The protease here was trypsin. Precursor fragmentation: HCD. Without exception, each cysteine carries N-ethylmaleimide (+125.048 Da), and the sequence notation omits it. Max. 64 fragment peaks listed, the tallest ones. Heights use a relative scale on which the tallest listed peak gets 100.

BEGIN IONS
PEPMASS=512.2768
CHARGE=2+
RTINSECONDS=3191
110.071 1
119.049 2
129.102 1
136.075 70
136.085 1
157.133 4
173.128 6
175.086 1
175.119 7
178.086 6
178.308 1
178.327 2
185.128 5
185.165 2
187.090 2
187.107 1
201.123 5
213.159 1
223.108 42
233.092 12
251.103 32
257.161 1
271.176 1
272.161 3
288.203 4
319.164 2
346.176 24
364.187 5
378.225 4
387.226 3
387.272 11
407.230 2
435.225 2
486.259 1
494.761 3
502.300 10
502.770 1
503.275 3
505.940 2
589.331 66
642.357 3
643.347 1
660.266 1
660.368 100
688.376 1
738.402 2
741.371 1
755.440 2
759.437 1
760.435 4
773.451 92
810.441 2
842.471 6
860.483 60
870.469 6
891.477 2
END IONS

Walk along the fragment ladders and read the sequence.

The precursor m/z of 512.2768 at charge 2+ translates to a neutral mass of 1022.539 Da.

From the C-terminus, the y series, with water plus one proton (19.018) as its origin:
y1 175.119: +156.101 = R
y2 288.203: +113.084 = L/I
y3 387.272: +99.069 = V
y4 502.300: +115.028 = D
y5 589.331: +87.031 = S
y6 660.368: +71.037 = A
y7 773.451: +113.083 = L/I
y8 860.483: +87.032 = S
Remaining mass between the last y ion and MH+: 163.06 = Y

Start at 1.007 (a proton) and follow the b series from the N-terminus:
b2 251.103: +250.096 = possibly S + Y (order not shown)
b3 364.187: +113.084 = L/I
b4 435.225: +71.038 = A

Record: peptide YSLASDVLR, matched; mass 1022.540 Da, calculated. The ladders do not distinguish L from I.

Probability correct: 99%
Peak annotations: 136.075 [Y immonium], 157.133 [int. LA-CO], 173.128 [int. SL-CO], 175.119 [y1], 185.128 [int. LA], 185.165 [int. VL-CO], 201.123 [int. SL], 213.159 [int. VL], 223.108 [a2], 233.092 [b2-H2O], 251.103 [b2], 271.176 [y2-NH3], 272.161 [int. SLA], 288.203 [y2], 346.176 [b3-H2O], 364.187 [b3], 378.225 [y7-H2O²⁺], 387.226 [y7²⁺], 387.272 [y3], 407.230 [a4], 435.225 [b4], 502.300 [y4], 503.275 [precursor-H2O²⁺], 589.331 [y5], 642.357 [y6-H2O], 643.347 [y6-NH3], 660.368 [y6], 755.440 [y7-H2O], 773.451 [y7], 842.471 [y8-H2O], 860.483 [y8]